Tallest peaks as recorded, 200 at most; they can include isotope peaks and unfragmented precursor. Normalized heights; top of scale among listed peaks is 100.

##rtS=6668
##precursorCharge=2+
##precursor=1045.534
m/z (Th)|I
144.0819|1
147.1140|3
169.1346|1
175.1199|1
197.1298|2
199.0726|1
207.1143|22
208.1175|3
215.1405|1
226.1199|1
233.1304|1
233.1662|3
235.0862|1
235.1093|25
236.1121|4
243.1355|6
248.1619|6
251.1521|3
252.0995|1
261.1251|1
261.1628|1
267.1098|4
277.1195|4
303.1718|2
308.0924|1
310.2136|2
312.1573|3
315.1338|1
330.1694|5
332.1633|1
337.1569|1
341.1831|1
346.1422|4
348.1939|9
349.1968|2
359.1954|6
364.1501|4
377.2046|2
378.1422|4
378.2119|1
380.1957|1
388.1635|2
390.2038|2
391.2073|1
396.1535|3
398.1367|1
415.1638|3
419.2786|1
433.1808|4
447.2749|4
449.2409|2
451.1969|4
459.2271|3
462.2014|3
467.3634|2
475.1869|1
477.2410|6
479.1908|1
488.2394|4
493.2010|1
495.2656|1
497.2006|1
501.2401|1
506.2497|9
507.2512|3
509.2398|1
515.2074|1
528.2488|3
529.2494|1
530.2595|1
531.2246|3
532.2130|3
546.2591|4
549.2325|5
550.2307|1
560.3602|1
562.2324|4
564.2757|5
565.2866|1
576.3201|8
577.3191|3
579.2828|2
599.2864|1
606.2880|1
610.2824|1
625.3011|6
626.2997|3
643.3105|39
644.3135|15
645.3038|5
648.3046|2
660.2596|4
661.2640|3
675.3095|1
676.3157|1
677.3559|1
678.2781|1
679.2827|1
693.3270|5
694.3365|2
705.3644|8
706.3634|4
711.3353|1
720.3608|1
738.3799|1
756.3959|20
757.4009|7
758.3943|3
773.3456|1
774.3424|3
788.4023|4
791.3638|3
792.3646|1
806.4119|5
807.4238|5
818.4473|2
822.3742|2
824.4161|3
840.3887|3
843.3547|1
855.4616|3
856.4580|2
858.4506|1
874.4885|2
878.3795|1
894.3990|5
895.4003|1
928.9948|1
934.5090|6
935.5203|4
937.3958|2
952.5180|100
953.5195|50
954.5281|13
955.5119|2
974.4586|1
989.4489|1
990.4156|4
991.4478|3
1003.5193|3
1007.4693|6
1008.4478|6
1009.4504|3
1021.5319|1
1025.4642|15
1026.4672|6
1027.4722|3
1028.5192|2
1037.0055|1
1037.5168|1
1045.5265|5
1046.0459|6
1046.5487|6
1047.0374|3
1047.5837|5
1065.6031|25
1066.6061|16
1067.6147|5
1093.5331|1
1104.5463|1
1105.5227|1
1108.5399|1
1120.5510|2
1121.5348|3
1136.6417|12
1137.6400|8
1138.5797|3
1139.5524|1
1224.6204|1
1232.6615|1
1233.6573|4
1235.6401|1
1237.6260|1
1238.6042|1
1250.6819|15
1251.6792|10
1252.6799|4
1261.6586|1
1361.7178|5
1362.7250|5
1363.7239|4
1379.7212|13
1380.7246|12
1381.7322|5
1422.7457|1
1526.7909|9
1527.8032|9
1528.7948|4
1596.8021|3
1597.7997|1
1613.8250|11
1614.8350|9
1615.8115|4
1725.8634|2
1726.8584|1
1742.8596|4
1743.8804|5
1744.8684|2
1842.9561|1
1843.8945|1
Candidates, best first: {"SFIESFENALPVIHEETK": 0.99}
Modifications: none
Monoisotopic mass: 2089.0368 Da
Bond coverage: 16 of 17
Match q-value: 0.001
Cleavage: one end was not made by the enzyme
Order not shown by the fragments: S1-F2
Ion assignments: 147.1140 y1, 248.1619 y2, 377.2046 y3, 506.2497 y4, 643.3105 y5, 756.3959 y6, 855.4616 y7, 952.5180 y8, 1065.6031 y9, 1136.6417 y10, 1250.6819 y11, 1379.7212 y12, 1526.7909 y13, 1613.8250 y14, 1742.8596 y15, 235.1093 b2, 348.1939 b3, 477.2410 b4, 564.2757 b5, 711.3353 b6, 840.3887 b7, 1025.4642 b9, 359.1954 y3-H2O, 488.2394 y4-H2O, 625.3011 y5-H2O, 738.3799 y6-H2O, 934.5090 y8-H2O, 1047.5837 y9-H2O, 1232.6615 y11-H2O, 1233.6573 y11-NH3, 1361.7178 y12-H2O, 1596.8021 y14-NH3, 1725.8634 y15-NH3, 459.2271 b4-H2O, 546.2591 b5-H2O, 693.3270 b6-H2O, 822.3742 b7-H2O, 937.3958 b8-NH3, 1008.4478 b9-NH3, 1120.5510 b10-H2O, 1121.5348 b10-NH3, 207.1143 a2, 449.2409 a4, 1045.5265 prec++, 169.1346 int PV-CO, 197.1298 int PV, 215.1405 int IE-CO, 233.1662 int FI-CO, 243.1355 int IE, 251.1521 int IH, 261.1628 int FI, 267.1098 int HE, 277.1195 int FE, 310.2136 int LPV, 312.1573 int IES-H2O, 315.1338 int ENA, 330.1694 int IES, 346.1422 int ESF-H2O, 364.1501 int ESF, 378.1422 int HEE-H2O, 380.1957 int IHE, 390.2038 int FIE, 396.1535 int HEE, 447.2749 int PVIH, 462.2014 int FENA, 497.2006 int HEET, 509.2398 int IHEE, 576.3201 int PVIHE, 705.3644 int PVIHEE, 208.1175 a2 iso1, 236.1121 b2 iso1, 349.1968 b3 iso1, 378.2119 y3 iso1, 391.2073 int FIE iso1, 507.2512 y4 iso1, 577.3191 int PVIHE iso1, 626.2997 y5-H2O iso1, 644.3135 y5 iso1, 694.3365 b6-H2O iso1, 706.3634 int PVIHEE iso1, 757.4009 y6 iso1, 856.4580 y7 iso1, 935.5203 y8-H2O iso1, 953.5195 y8 iso1, 954.5281 y8 iso2, 1009.4504 b9-NH3 iso1, 1026.4672 b9 iso1, 1027.4722 b9 iso2, 1066.6061 y9 iso1, 1067.6147 y9 iso2, 1137.6400 y10 iso1, 1251.6792 y11 iso1, 1252.6799 y11 iso2, 1362.7250 y12-H2O iso1, 1363.7239 y12-H2O iso2, 1380.7246 y12 iso1, 1381.7322 y12 iso2, 1527.8032 y13 iso1, 1528.7948 y13 iso2, 1597.7997 y14-NH3 iso1, 1614.8350 y14 iso1, 1726.8584 y15-NH3 iso1

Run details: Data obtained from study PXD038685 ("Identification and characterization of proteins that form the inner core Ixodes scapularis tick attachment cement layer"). The study covers Ixodes scapularis and Oryctolagus cuniculus. Recorded for this sample: extract: urea protein extract, trypsin digest. For digestion, trypsin was used. The instrument used was Q Exactive HF.